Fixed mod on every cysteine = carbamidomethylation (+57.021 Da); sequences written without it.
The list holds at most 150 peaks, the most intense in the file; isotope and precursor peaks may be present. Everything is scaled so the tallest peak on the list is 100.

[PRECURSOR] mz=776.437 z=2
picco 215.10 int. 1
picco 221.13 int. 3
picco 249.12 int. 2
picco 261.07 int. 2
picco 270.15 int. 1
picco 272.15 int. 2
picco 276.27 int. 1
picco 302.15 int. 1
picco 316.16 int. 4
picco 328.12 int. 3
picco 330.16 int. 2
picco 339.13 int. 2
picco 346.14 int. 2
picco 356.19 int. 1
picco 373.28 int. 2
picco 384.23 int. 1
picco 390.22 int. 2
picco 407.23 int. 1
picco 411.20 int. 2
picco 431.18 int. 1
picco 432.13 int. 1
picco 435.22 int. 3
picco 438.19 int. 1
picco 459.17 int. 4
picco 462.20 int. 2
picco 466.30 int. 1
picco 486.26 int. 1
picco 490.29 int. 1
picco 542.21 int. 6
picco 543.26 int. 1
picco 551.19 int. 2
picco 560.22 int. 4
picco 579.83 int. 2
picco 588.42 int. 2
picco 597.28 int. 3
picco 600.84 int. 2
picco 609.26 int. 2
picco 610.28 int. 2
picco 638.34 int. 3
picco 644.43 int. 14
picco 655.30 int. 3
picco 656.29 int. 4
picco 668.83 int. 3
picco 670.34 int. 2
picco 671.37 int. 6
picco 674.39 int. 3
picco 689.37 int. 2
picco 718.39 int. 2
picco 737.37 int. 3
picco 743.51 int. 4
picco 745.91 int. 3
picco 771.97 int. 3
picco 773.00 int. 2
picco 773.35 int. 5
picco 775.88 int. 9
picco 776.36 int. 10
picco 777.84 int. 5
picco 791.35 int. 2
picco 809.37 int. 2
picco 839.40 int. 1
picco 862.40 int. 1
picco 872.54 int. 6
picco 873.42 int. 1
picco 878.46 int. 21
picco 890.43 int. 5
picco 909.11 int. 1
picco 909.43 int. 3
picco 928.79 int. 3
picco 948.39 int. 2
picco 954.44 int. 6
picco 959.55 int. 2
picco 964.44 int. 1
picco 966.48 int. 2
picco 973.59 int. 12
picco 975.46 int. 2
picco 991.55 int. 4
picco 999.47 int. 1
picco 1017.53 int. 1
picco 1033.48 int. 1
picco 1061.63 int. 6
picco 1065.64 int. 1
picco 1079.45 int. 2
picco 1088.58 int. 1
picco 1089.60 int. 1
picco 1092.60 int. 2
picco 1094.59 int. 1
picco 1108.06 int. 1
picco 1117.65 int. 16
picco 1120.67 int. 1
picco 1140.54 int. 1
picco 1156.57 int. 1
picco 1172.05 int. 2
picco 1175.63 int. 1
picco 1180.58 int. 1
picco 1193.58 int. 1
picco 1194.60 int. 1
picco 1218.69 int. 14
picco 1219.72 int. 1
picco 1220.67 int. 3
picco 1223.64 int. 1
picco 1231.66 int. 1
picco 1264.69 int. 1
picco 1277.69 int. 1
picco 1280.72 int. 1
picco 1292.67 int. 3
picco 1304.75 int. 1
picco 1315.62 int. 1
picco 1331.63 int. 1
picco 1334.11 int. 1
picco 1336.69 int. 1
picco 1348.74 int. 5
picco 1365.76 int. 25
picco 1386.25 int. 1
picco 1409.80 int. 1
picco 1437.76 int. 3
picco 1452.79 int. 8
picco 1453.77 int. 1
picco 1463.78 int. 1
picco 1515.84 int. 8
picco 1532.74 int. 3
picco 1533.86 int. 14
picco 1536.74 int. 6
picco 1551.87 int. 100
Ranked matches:
  VSFTGSTEVGK[+86.0368]LIK [highly likely, 90%]
Modifications: hydroxyisobutyrylation on K11
Elemental formula: C70H118N16O23
Calculated mass: 1550.8556 Da
Organism: Mus musculus
Neutral mass: 1550.859 Da
Identified fragments: 316.16 (b(3)-H2O), 330.16 (internal-TEV), 373.28 (y(3)), 407.23 (a(4)), 435.22 (b(4)), 600.84 (y(11)-H2O(2+)), 638.34 (b(12)-NH3(2+)), 644.43 (y(5)), 674.39 (y(12)-H2O(2+)), 718.39 (y(13)-NH3(2+)), 743.51 (y(6)), 791.35 (b(8)-H2O), 809.37 (b(8)), 872.54 (y(7)), 890.43 (b(9)-H2O), 973.59 (y(8)), 1117.65 (y(10)), 1218.69 (y(11)), 1292.67 (b(12)), 1348.74 (y(12)-NH3), 1365.76 (y(12)), 1452.79 (y(13)), 1551.87 (p)

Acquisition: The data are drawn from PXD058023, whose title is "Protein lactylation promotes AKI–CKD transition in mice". Sample origin: Mus musculus. Sample conditions: material: kidney. enzyme=trypsin. The measurements were made on timsTOF Pro. The peak lists were processed by MaxQuant, which moves fragments of known charge to their 1+ m/z.